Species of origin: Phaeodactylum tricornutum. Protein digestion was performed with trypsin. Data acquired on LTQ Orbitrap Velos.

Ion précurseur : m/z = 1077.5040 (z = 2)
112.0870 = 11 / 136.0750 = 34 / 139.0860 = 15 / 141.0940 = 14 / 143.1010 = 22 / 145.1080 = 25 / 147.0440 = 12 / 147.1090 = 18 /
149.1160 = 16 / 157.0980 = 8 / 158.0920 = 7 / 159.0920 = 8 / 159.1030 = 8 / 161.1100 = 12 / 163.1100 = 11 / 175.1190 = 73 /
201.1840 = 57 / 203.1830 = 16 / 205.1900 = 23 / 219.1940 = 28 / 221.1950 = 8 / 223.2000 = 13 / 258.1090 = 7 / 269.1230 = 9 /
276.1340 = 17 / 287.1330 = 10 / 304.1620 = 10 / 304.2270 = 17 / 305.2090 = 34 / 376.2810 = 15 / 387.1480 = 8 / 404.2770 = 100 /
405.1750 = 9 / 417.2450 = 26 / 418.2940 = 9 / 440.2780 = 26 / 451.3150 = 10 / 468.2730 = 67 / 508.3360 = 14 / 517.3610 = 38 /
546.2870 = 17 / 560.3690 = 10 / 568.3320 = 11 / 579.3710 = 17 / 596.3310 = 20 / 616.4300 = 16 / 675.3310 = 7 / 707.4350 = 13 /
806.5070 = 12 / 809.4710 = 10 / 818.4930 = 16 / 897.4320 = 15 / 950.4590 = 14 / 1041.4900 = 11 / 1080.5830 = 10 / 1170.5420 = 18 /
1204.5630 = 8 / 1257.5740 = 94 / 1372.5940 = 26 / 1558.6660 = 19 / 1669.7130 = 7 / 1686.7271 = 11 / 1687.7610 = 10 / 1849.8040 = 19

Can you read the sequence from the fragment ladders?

Neutral mass 2152.993 Da (precursor m/z 1077.5040, 2+).

Beginning at water plus a proton (19.018), read the y ions from the C-terminus:
y1 175.1190: +156.1012 = R
y2 304.1620: +129.0430 = E
y3 417.2450: +113.0830 = L/I
y4 546.2870: +129.0420 = E
y5 675.3310: +129.0440 = maybe E
y7 950.4590: +275.1280 = maybe F + Q; order not shown
y9 1170.5420: +220.0830 = maybe G + Y; order not shown
y10 1257.5740: +87.0320 = S
y11 1372.5940: +115.0200 = D
y12 1558.6660: +186.0720 = W
y13 1686.7271: +128.0611 = Q
The gap from the last y ion to the whole peptide (MH+) is 467.27, which corresponds to Y with the terminal +304.21

b-ion ladder, read starting at the N-terminus, from a single proton (1.007):
b1 468.2730: +467.2657 = Y with the terminal +304.21
b2 596.3310: +128.0580 = Q
b4 897.4320: +301.1010 = maybe D + W; order not shown
b6 1041.4900: +144.0580 = maybe G + S; order not shown
b7 1204.5630: +163.0730 = Y

Given the precursor mass, the b ion at 1041.4900 and the y ion at 1170.5420 break bonds that are 57.02 apart: G

Together the steps give [+304.2054]-YQWDSGY[275.1280 Da][129.0440 Da]ELER, with each open stretch written as its mass. Read L as L or I.

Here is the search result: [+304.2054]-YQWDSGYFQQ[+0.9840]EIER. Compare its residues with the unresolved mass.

275.1280 = FQ (calculated 275.127)
129.0440 = Q[+0.9840] (calculated 129.043)
Whole peptide: calculated 2153.001 Da, measured 2152.993.

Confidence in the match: fairly confident, 95%
Identified fragments: y1 at 175.12 | y2 at 304.16 | y3 at 417.25 | y4 at 546.29 | y5 at 675.33 | y7 at 950.46 | y9 at 1170.54 | y10 at 1257.57 | y11 at 1372.59 | y12 at 1558.67 | y13 at 1686.73 | b1 at 468.27 | b2 at 596.33 | b4 at 897.43 | b6 at 1041.49 | b7 at 1204.56 | y1-NH3 at 158.09 | y2-NH3 at 287.13 | y13-NH3 at 1669.71 | a1 at 440.28 | a2 at 568.33 | internal-QQ[+0.9840] at 258.11 | internal-FQ at 276.13 | internal-QQ[+0.9840]E at 387.15 | internal-FQQ[+0.9840] at 405.18 | immonium R-NH3 at 112.09 | immonium Y at 136.08 | immonium W at 159.09